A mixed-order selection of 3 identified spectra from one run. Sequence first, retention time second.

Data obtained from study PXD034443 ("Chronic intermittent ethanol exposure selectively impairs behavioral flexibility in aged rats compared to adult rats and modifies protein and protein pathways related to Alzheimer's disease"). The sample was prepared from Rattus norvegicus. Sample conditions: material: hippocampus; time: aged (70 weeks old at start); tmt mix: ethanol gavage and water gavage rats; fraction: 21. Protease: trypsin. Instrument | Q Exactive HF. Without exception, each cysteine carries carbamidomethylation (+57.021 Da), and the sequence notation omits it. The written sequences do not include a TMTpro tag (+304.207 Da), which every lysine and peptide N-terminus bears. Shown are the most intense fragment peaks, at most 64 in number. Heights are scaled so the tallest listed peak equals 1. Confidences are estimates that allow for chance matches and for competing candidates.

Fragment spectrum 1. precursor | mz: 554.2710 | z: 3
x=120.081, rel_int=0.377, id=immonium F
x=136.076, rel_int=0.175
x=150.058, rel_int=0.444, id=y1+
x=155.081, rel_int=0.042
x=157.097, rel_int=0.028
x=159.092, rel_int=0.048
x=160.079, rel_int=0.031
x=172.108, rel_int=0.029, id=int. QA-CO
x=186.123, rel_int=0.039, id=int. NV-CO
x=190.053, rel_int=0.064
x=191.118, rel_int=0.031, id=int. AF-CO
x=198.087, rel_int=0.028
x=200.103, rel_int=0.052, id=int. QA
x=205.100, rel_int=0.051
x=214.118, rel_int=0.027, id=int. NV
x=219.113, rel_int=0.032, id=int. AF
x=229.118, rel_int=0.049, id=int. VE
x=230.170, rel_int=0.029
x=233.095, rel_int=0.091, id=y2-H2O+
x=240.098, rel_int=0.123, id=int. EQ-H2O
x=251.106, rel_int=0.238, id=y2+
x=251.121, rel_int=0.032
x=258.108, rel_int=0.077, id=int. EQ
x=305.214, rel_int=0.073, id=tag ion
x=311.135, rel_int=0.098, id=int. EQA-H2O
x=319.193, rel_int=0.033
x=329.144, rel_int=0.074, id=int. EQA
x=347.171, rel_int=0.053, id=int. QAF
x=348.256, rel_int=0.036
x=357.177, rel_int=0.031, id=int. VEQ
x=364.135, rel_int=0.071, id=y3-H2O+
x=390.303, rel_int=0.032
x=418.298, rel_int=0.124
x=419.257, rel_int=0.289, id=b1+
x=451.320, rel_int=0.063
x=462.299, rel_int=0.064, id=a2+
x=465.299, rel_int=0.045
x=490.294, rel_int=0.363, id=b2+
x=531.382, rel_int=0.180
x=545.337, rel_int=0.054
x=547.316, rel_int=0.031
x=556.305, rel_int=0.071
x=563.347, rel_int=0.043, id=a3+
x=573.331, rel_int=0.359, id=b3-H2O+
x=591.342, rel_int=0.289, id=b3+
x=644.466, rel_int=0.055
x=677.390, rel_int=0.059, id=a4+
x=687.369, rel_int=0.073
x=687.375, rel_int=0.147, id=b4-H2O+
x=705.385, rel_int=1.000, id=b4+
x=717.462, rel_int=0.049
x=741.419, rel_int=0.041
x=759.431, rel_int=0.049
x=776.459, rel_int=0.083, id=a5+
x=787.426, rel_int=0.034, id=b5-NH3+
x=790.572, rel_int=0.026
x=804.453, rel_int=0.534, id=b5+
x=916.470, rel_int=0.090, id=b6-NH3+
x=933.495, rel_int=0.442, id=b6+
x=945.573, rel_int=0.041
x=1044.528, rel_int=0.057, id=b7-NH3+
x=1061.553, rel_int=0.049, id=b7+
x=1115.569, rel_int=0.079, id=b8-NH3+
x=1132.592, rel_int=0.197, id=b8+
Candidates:
  NATNVEQAFMTM (firm, 99%)
Recorded at 90.0 min

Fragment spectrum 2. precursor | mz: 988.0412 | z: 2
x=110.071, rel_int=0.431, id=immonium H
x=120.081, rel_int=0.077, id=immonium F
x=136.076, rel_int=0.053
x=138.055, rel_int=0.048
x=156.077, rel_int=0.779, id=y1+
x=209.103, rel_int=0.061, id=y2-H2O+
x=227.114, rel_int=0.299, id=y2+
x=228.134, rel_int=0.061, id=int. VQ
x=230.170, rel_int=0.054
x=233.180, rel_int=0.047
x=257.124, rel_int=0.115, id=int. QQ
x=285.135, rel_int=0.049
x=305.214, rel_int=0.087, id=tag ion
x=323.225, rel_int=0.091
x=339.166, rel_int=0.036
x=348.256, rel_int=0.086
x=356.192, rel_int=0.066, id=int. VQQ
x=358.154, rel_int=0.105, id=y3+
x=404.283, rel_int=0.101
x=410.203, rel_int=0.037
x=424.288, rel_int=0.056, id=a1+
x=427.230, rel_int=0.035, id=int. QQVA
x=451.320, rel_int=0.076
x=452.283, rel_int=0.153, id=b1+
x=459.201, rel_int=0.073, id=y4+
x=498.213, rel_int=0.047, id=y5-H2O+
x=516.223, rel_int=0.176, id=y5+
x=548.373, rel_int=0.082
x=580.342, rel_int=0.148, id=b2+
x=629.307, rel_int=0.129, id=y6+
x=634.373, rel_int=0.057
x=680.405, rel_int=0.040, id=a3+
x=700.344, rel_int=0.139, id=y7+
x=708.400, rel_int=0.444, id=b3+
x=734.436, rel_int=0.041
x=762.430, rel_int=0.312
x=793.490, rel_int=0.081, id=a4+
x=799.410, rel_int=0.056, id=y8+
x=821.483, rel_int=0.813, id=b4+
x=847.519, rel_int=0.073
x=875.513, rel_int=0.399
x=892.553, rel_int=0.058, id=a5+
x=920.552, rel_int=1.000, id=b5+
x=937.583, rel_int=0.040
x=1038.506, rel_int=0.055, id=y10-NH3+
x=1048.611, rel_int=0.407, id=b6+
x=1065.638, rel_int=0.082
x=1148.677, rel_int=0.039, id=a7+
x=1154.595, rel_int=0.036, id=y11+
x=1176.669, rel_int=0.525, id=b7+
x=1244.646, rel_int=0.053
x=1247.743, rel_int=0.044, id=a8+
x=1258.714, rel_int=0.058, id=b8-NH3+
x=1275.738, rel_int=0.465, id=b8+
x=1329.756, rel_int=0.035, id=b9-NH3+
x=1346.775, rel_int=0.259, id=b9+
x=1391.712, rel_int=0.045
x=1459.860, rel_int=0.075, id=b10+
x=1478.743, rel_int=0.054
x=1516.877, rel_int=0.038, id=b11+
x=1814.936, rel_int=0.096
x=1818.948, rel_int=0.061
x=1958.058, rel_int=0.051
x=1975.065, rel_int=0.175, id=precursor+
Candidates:
  FQQLVQQVALGTMAH (firm, 99%)
Recorded at 96.2 min

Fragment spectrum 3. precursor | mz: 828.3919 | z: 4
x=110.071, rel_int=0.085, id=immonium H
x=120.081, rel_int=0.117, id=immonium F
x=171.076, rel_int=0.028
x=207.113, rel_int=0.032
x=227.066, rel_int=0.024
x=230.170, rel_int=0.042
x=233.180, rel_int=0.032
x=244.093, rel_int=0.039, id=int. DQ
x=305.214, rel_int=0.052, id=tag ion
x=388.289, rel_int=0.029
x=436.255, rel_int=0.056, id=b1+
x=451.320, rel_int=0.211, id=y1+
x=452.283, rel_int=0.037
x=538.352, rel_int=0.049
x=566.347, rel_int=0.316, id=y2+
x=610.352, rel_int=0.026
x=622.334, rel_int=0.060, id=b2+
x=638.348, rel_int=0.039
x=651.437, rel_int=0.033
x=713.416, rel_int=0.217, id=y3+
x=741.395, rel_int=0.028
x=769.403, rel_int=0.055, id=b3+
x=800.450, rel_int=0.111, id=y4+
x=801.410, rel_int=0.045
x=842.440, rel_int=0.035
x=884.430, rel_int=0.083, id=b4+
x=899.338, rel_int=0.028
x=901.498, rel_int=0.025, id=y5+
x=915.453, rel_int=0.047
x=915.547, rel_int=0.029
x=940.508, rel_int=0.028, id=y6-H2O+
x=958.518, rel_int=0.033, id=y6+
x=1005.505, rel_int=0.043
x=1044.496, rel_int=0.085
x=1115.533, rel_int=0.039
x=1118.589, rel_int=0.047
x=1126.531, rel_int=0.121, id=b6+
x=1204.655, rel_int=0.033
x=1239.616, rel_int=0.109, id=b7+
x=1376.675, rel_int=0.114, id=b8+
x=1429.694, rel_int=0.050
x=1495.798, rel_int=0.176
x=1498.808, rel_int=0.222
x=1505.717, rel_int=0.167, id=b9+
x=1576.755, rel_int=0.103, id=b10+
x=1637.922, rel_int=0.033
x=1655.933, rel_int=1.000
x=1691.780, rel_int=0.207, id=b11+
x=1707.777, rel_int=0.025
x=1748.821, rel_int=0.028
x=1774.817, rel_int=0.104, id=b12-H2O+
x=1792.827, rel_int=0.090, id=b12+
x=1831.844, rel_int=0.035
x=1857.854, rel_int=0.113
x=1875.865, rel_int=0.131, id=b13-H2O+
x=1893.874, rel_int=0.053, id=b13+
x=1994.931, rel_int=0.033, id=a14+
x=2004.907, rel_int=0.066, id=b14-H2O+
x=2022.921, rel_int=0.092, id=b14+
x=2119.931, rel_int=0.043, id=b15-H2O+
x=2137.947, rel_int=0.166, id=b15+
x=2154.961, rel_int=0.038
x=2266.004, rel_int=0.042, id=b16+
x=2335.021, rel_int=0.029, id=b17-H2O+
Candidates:
  MWFDNQIHEADTTEDQSGTSFDK (firm, 99%)
Recorded at 73.6 min